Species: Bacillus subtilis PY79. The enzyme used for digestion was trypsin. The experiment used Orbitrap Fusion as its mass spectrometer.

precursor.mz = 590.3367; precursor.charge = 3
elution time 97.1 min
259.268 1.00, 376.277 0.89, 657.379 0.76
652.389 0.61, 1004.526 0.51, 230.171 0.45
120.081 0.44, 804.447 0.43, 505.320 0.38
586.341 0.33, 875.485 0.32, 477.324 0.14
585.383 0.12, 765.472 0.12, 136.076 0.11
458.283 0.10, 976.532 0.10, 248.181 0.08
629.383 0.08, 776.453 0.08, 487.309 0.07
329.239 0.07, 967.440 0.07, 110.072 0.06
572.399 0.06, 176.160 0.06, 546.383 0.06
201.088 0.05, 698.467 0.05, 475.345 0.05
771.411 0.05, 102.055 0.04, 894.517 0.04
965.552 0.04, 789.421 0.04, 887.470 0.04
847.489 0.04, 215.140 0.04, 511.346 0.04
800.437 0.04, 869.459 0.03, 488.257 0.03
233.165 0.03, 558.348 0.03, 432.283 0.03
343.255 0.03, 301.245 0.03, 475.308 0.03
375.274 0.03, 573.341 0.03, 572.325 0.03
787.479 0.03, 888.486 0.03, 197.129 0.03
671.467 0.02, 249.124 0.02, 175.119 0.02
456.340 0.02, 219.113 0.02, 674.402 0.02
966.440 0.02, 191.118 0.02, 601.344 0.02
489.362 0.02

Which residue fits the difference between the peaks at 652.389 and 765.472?
For a gap of 113.083, the match is leucine or isoleucine (L/I), with residue mass 113.084.

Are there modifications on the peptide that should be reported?
Reportable modification: yes; a TMT 6/10/11-plex tag on the N-terminus and a TMT 6/10/11-plex tag on K11.

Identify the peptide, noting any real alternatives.
[TMT6plex]-VEQAFAEIFEK[TMT6plex]
Probability: 0.99
Could also be: none

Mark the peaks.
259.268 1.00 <unknown>, 376.277 0.89 <y1>, 657.379 0.76 <b4>
652.389 0.61 <y3>, 1004.526 0.51 <b7>, 230.171 0.45 <whole tag>
120.081 0.44 <Imm-F>, 804.447 0.43 <b5>, 505.320 0.38 <y2>
586.341 0.33 <b3>, 875.485 0.32 <b6>, 477.324 0.14 <unknown>
585.383 0.12 <unknown>, 765.472 0.12 <y4>, 136.076 0.11 <unknown>
458.283 0.10 <b2>, 976.532 0.10 <a7>, 248.181 0.08 <unknown>
629.383 0.08 <a4>, 776.453 0.08 <a5>, 487.309 0.07 <y2-18>
329.239 0.07 <b1>, 967.440 0.07 <unknown>, 110.072 0.06 <unknown>
572.399 0.06 <unknown>, 176.160 0.06 <unknown>, 546.383 0.06 <unknown>
201.088 0.05 <int. AE>, 698.467 0.05 <unknown>, 475.345 0.05 <unknown>
771.411 0.05 <unknown>, 102.055 0.04 <Imm-E>, 894.517 0.04 <y5>
965.552 0.04 <y6>, 789.421 0.04 <unknown>, 887.470 0.04 <unknown>
847.489 0.04 <a6>, 215.140 0.04 <unknown>, 511.346 0.04 <unknown>
800.437 0.04 <unknown>, 869.459 0.03 <unknown>, 488.257 0.03 <unknown>
233.165 0.03 <unknown>, 558.348 0.03 <a3>, 432.283 0.03 <unknown>
343.255 0.03 <unknown>, 301.245 0.03 <a1>, 475.308 0.03 <unknown>
375.274 0.03 <unknown>, 573.341 0.03 <unknown>, 572.325 0.03 <unknown>
787.479 0.03 <unknown>, 888.486 0.03 <unknown>, 197.129 0.03 <unknown>
671.467 0.02 <unknown>, 249.124 0.02 <unknown>, 175.119 0.02 <unknown>
456.340 0.02 <unknown>, 219.113 0.02 <int. AF>, 674.402 0.02 <unknown>
966.440 0.02 <unknown>, 191.118 0.02 <int. AF-28>, 601.344 0.02 <unknown>
489.362 0.02 <unknown>

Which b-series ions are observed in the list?
b1, b2, b3, b4, b5, b6 and b7.